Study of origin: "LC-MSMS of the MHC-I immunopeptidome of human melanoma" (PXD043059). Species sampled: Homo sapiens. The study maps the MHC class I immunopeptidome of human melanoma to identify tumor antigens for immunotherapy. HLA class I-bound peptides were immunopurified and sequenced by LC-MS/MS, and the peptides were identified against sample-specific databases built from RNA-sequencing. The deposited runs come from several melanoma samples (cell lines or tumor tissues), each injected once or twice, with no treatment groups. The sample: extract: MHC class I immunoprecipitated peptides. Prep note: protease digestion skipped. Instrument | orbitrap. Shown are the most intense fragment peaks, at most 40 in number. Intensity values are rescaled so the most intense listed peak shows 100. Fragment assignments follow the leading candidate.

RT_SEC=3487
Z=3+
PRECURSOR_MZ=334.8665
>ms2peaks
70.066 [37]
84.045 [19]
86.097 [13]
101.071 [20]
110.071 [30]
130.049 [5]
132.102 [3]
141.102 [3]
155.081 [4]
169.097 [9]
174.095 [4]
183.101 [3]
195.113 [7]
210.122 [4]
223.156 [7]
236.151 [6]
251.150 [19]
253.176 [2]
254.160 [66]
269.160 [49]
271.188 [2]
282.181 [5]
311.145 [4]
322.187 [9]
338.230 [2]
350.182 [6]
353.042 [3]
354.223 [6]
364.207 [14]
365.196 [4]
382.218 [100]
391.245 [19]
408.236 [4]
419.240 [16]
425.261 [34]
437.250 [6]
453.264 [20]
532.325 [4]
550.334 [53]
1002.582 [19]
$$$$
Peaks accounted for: y1 +L (132.102); y2 +H (269.160); y5 +PAL (550.334); b2 +RP (254.160); b3 +Q (382.218); y2-18 (251.150); b2-18 (236.151); b3-18 (364.207); b3-17 (365.196); b3-17^2+ (183.101); a3 (354.223); precursor (1002.582); int AP-28 (141.102); int AP (169.097); int PAL (282.181); int ALH (322.187); int PALH (419.240); P immonium (70.066); Q-17 immonium (84.045); L/I immonium (86.097); Q immonium (101.071); H immonium (110.071)
First choice: RPQAPALHL (confidence 99%)
Calculated mass: 1001.5770 Da; Mass error: +0.6 ppm; Explained intensity: 79%; Bond coverage: 5 of 8; Protein match: Growth/differentiation factor 15 (GDF15, Q99988); Protein positions: 149-157; Organism: Homo sapiens; Precursor neutral mass: 1001.578 Da; Stretches of unproven order: R1-P2, P5-L7